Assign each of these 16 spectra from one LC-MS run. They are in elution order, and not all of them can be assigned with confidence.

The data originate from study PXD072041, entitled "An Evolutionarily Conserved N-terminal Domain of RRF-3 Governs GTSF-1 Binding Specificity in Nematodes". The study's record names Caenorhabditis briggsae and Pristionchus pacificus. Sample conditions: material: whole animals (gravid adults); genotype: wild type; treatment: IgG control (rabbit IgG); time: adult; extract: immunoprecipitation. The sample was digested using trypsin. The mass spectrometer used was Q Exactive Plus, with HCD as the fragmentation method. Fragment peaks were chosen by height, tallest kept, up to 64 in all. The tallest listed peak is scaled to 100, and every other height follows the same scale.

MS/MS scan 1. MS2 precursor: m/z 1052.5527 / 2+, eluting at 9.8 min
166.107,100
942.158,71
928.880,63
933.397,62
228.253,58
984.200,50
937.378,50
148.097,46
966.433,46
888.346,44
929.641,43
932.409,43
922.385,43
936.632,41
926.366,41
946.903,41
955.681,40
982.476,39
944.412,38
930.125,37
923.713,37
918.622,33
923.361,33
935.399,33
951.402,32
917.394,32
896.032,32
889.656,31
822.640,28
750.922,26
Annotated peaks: no assignments
Candidate: no peptide assigned

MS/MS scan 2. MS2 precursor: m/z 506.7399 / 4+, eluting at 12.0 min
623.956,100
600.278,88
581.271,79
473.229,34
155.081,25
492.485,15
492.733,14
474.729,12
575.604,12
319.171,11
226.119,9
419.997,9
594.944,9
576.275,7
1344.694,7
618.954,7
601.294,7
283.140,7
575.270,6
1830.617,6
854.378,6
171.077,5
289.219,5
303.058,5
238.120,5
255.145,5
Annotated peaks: no assignments
Candidate: not identified

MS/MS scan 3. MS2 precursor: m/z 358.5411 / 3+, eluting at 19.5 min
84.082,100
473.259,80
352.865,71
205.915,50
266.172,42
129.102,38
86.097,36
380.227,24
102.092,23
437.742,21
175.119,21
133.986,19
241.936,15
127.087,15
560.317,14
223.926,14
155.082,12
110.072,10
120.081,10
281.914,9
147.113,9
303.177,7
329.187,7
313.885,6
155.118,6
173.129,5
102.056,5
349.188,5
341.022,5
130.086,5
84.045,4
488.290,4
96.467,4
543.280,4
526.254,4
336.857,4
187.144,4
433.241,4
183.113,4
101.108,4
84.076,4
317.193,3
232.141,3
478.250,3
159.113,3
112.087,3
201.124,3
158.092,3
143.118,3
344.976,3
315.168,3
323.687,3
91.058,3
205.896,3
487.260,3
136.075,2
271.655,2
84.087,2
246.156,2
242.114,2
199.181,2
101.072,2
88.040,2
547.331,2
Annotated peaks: 175.12 is y1 +R, 266.17 is y4++ +VTR, 323.69 is y5++ +D, 380.23 is y6++ +I, 437.74 is y7++ +D, 473.26 is y8++ +A, 315.17 is b3 +KAD, 543.28 is b5 +ID, 158.09 is y1-NH3, 183.11 is b2-NH3, 526.25 is b5-NH3, 101.11 is a1, 352.87 is p-NH3+++, 173.13 is internal VT-CO, 201.12 is internal VT, 84.08 is imm K-NH3, 86.10 is imm L/I, 88.04 is imm D, 112.09 is imm R-NH3
Candidate: KADIDVTRR
Posterior probability: 0.95
Elemental formula: C44H80N16O15
Error: +2.4 ppm
Share of listed intensity explained: 55%
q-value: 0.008
Residues whose order the peaks leave open: V6-R8

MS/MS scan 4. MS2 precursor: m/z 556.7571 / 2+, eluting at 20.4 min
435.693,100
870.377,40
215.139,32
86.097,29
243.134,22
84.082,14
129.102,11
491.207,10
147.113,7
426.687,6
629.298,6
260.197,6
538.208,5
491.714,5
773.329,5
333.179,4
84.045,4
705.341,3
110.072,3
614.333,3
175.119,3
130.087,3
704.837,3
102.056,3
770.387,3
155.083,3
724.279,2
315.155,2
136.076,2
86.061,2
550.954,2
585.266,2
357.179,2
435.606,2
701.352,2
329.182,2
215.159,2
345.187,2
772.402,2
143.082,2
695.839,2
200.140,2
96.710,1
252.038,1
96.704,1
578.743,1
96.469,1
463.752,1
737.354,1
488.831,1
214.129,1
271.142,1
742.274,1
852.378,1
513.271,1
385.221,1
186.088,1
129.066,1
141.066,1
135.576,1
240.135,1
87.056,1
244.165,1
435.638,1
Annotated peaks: 147.11 is y1 +K, 333.18 is y3 +GE, 585.27 is y5 +HD, 773.33 is y7 +GM, 870.38 is y8 +P, 435.69 is y8++, 243.13 is b2 +IE, 129.10 is y1-H2O, 130.09 is y1-NH3, 426.69 is y8-H2O++, 491.21 is y9-H2O++, 215.14 is a2, 155.08 is internal PG, 538.21 is internal PGMHD, 84.05 is imm E-H2O, 84.08 is imm K-NH3, 86.10 is imm L/I, 102.06 is imm E, 110.07 is imm H
Candidate: IEPGMHDGEK
Posterior probability: 0.75
Other candidates: something else (0.25)

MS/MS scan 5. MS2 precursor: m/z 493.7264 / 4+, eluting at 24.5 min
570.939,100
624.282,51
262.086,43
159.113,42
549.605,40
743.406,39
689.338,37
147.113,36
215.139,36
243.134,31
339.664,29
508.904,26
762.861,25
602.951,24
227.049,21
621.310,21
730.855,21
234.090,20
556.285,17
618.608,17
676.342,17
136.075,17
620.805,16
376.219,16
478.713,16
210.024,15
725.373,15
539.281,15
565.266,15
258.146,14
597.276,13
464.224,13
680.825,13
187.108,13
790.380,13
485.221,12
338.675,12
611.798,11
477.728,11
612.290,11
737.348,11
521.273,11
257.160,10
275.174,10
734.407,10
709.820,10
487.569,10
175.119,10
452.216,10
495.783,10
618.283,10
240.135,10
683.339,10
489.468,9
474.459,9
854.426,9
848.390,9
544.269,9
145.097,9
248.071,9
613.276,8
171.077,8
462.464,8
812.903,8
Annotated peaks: no assignments
Candidate: none found

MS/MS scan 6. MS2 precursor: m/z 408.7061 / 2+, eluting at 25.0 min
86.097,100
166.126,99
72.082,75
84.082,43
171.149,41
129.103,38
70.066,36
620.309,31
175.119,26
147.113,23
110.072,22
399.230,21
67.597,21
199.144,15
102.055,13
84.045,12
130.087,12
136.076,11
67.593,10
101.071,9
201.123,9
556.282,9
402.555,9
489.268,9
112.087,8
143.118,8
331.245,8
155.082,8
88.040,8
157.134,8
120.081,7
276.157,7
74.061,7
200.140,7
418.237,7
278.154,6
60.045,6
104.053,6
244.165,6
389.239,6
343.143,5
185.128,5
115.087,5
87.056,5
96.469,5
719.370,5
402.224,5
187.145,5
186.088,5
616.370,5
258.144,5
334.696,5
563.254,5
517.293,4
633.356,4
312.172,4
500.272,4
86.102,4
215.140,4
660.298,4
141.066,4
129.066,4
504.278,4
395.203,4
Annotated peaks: no assignments
Candidate: unassigned

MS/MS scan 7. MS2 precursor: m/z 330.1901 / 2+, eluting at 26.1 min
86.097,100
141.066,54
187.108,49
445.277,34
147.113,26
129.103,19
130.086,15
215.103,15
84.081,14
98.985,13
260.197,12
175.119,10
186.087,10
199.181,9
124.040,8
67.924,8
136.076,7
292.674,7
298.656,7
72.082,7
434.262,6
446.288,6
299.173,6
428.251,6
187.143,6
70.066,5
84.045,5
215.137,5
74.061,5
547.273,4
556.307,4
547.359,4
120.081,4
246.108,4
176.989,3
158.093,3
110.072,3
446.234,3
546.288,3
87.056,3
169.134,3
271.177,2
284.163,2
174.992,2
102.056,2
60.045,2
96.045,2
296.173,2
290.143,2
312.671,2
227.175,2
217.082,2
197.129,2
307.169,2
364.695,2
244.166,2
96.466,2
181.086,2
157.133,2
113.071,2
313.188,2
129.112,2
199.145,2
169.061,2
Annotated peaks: no assignments
Candidate: no peptide assigned

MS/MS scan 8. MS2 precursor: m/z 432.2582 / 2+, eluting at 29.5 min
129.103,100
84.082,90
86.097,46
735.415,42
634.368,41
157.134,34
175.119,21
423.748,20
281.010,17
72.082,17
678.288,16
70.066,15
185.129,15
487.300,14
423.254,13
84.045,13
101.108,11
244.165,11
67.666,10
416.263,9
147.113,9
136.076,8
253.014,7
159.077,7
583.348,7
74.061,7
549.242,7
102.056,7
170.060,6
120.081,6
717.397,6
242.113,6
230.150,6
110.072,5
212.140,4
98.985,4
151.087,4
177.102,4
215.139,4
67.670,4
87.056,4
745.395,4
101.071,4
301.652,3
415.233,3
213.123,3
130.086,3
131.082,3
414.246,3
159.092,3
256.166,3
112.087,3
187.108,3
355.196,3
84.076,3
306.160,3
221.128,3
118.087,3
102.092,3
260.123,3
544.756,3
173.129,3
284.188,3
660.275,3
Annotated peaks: 175.12 is y1 +R, 416.26 is y4 +GAL, 487.30 is y5 +A, 634.37 is y6 +F, 735.42 is y7 +T, 230.15 is b2 +KT, 212.14 is b2-H2O, 213.12 is b2-NH3, 101.11 is a1, 423.25 is p-H2O++, 423.75 is p-NH3++, 74.06 is imm T, 84.08 is imm K-NH3, 86.10 is imm L/I, 112.09 is imm R-NH3, 120.08 is imm F
Candidate: KTFAGALR
Posterior probability: 0.90
Elemental formula: C39H66N12O10
Error: -0.7 ppm
Share of listed intensity explained: 45%
Residues whose order the peaks leave open: G5-L7

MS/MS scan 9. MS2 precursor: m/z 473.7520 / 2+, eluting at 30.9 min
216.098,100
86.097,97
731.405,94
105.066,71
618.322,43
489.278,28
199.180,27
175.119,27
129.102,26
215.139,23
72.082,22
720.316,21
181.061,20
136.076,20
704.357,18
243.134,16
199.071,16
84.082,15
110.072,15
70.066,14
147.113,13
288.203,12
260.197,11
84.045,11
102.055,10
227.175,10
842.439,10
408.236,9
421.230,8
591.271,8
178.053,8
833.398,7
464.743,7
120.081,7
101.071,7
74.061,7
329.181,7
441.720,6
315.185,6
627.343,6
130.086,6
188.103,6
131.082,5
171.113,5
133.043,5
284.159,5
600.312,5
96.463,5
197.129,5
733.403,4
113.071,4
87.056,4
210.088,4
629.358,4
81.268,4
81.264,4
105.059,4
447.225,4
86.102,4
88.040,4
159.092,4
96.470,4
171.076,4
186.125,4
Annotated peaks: 175.12 is y1 +R, 288.20 is y2 +I, 489.28 is y4 +SN, 618.32 is y5 +E, 731.41 is y6 +L, 216.10 is b2 +SQ, 329.18 is b3 +L, 600.31 is y5-H2O, 842.44 is y7-NH3, 421.23 is y7-H2O++, 199.07 is b2-NH3, 188.10 is a2, 464.74 is p-H2O++, 215.14 is internal LE-CO, 243.13 is internal LE, 84.05 is imm E-H2O, 86.10 is imm L/I, 87.06 is imm N, 101.07 is imm Q, 102.06 is imm E
Candidate: SQLESNIR
Posterior probability: 0.80
Other candidates: something else (0.20)

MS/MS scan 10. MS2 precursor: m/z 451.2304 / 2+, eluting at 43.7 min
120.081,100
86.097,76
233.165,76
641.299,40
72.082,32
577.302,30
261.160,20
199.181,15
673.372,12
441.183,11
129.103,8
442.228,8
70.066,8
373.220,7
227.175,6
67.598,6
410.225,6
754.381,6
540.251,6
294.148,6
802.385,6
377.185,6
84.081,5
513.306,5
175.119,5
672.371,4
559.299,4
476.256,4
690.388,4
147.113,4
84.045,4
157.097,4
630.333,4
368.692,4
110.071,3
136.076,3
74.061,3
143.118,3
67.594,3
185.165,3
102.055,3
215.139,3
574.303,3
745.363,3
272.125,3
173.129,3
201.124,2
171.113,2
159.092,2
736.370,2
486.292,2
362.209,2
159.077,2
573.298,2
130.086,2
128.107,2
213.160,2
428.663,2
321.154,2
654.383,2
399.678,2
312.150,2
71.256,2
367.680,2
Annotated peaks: 175.12 is y1 +R, 373.22 is y3 +PT, 559.30 is y4 +W, 630.33 is y5 +A, 745.36 is y6 +D, 802.39 is y7 +G, 157.10 is b2 +VG, 272.13 is b3 +D, 129.10 is a2, 442.23 is p-H2O++, 70.07 is imm P, 72.08 is imm V, 74.06 is imm T, 159.09 is imm W
Candidate: VGDAWPTR
Posterior probability: 0.85
Other candidates: something else (0.15)
Elemental formula: C40H60N12O12
Error: +1.0 ppm
Share of listed intensity explained: 16%
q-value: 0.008
Residues whose order the peaks leave open: P6-T7

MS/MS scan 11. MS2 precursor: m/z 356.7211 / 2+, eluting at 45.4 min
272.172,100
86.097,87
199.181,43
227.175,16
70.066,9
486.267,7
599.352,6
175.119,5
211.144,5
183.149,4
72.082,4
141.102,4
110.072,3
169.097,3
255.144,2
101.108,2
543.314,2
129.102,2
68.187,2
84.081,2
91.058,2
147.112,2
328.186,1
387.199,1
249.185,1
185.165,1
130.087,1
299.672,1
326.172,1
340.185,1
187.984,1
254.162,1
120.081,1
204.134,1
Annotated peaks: 147.11 is y1 +K, 204.13 is y2 +G, 486.27 is y5 +NAP, 599.35 is y6 +L, 227.18 is b2 +IL, 129.10 is y1-H2O, 130.09 is y1-NH3, 199.18 is a2, 141.10 is internal AP-CO, 169.10 is internal AP, 70.07 is imm P, 84.08 is imm K-NH3, 86.10 is imm L/I, 101.11 is imm K
Candidate: ILNAPGK
Posterior probability: 0.60
Other candidates: something else (0.40)

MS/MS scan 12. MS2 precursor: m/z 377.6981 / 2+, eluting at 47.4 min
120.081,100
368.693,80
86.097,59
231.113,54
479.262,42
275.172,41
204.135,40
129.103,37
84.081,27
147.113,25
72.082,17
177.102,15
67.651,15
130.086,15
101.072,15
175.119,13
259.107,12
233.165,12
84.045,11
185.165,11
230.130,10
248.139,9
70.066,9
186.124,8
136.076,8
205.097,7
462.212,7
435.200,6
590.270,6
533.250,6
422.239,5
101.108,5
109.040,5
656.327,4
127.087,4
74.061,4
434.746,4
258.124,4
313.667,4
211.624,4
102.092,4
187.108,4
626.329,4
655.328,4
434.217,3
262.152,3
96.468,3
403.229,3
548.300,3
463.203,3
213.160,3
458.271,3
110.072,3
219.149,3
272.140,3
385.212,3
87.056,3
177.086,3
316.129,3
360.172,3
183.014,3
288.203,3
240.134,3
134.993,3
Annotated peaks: 147.11 is y1 +K, 204.14 is y2 +G, 275.17 is y3 +A, 422.24 is y4 +F, 211.62 is y4++, 479.26 is y5 +G, 240.13 is y5++, 626.33 is y6 +F, 313.67 is y6++, 129.10 is y1-H2O, 130.09 is y1-NH3, 186.12 is y2-H2O, 187.11 is y2-NH3, 258.12 is b2-H2O, 259.11 is b2-NH3, 316.13 is b3-NH3, 462.21 is b4-H2O, 463.20 is b4-NH3, 533.25 is b5-H2O, 590.27 is b6-H2O, 101.07 is a1, 248.14 is a2, 368.69 is p-H2O++, 177.10 is internal FG-CO, 205.10 is internal FG, 84.05 is imm Q-NH3, 84.08 is imm K-NH3, 101.11 is imm K, 120.08 is imm F
Candidate: QFGFAGK
Posterior probability: 0.98
Elemental formula: C36H51N9O9
Error: +0.9 ppm
Share of listed intensity explained: 65%
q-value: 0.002
Residues whose order the peaks leave open: none

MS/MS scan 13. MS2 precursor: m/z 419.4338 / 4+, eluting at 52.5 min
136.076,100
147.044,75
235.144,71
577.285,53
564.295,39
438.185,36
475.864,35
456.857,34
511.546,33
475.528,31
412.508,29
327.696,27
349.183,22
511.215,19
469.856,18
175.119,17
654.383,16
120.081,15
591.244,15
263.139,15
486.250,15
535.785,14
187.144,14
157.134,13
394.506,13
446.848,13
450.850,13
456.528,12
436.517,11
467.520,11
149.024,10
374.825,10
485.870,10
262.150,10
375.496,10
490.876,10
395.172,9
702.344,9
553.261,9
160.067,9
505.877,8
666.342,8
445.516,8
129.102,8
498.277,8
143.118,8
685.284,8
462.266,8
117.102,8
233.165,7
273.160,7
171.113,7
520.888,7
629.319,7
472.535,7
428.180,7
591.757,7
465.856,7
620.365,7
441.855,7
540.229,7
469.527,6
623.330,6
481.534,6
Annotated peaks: no assignments
Candidate: no confident match

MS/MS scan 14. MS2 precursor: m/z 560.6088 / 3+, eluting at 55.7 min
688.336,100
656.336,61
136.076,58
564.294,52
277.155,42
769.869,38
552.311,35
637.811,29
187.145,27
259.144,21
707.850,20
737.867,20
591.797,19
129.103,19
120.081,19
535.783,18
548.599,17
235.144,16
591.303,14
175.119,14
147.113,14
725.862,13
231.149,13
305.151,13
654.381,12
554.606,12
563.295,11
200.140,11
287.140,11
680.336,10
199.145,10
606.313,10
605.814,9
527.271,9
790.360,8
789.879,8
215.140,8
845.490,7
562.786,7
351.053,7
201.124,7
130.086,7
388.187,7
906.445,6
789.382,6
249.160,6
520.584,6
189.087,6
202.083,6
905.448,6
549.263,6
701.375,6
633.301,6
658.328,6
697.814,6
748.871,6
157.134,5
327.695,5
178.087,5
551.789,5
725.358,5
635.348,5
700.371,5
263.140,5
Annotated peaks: no assignments
Candidate: no confident match

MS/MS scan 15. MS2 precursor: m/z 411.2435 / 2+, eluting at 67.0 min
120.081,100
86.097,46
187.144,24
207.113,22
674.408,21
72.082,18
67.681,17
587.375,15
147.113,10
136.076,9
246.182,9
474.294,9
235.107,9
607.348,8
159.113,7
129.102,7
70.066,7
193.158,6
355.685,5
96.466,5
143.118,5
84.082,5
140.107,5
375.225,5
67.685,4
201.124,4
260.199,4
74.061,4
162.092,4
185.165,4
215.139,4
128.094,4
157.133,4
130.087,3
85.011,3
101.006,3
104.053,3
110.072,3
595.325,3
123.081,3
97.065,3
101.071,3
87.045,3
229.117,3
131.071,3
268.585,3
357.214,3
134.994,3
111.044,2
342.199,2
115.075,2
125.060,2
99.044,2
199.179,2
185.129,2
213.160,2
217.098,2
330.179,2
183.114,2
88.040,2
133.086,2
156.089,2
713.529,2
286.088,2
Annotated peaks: 147.11 is y1 +K, 246.18 is y2 +V, 375.23 is y3 +E, 474.29 is y4 +V, 587.38 is y5 +L, 674.41 is y6 +S, 235.11 is b2 +FS, 129.10 is y1-H2O, 130.09 is y1-NH3, 357.21 is y3-H2O, 217.10 is b2-H2O, 330.18 is b3-H2O, 207.11 is a2, 183.11 is internal SL-H2O, 185.17 is internal LV-CO, 201.12 is internal SL, 213.16 is internal LV, 229.12 is internal VE, 72.08 is imm V, 84.08 is imm K-NH3, 86.10 is imm L/I, 120.08 is imm F
Candidate: FSLVEVK
Posterior probability: 0.98
Elemental formula: C39H64N8O11
Error: +3.6 ppm
Share of listed intensity explained: 62%
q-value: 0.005
Residues whose order the peaks leave open: none

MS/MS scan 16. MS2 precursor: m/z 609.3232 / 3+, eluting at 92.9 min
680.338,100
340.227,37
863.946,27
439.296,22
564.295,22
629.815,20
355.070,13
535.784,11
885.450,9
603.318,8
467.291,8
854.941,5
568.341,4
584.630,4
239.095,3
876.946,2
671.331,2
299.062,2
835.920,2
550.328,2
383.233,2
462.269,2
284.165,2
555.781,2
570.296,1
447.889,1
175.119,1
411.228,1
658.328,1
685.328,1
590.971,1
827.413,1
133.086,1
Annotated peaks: no assignments
Candidate: unknown